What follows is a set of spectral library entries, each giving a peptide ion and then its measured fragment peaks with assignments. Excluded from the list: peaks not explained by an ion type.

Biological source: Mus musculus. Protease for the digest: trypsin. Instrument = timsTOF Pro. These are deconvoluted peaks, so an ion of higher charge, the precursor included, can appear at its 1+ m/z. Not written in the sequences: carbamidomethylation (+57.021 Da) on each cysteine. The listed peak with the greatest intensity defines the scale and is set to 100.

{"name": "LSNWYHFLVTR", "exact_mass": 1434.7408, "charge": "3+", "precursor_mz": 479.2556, "mz_values": [375.232,483.229,488.318,561.293,635.386,772.444,935.506,1104.556,1322.661], "intensity_values": [12,9,44,35,100,93,46,26,32], "assignment": ["y3","b4-H2O","y4","y8++","y5","y6","y7","y8-NH3","y10"]}
Conf.: almost certain, 99%

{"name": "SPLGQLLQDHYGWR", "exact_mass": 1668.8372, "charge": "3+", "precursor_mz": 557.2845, "mz_values": [280.162,299.171,412.254,417.192,418.219,481.212,483.256,509.307,581.283,594.297,596.342,718.342,739.361,833.367,943.409,961.425,1056.492,1074.509,1298.629,1315.649,1355.644,1372.673,1467.735,1485.757,1582.809], "intensity_values": [4,14,9,4,16,4,8,7,28,12,4,31,3,25,8,35,4,28,21,15,6,100,16,65,56], "assignment": ["b3-H2O","LGQ internal","LGQL internal","y6++","y3","y7++","b5","PLGQL internal","y4","y9++","b6","y5","b13-H2O++","y6","y7-H2O","y7","y8-H2O","y8","y10-NH3","y10","y11-NH3","y11","y12-H2O","y12","y13"]}
Conf.: almost certain, 99%

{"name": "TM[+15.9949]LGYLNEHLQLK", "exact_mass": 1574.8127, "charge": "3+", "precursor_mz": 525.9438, "mz_values": [249.088,260.194,371.229,379.209,501.334,504.610,579.321,599.315,638.397,749.425,881.479,977.534,994.564,1214.652,1309.710,1327.735], "intensity_values": [20,17,24,19,33,31,32,13,37,18,61,14,14,92,24,100], "assignment": ["b2","y2","y3-NH3","HLQ internal","y4","precursor-CH4SO+++","y9++","y10-NH3++","y5","y6-H2O","y7","y8-NH3","y8","y10","y11-H2O","y11"]}
Conf.: almost certain, 99%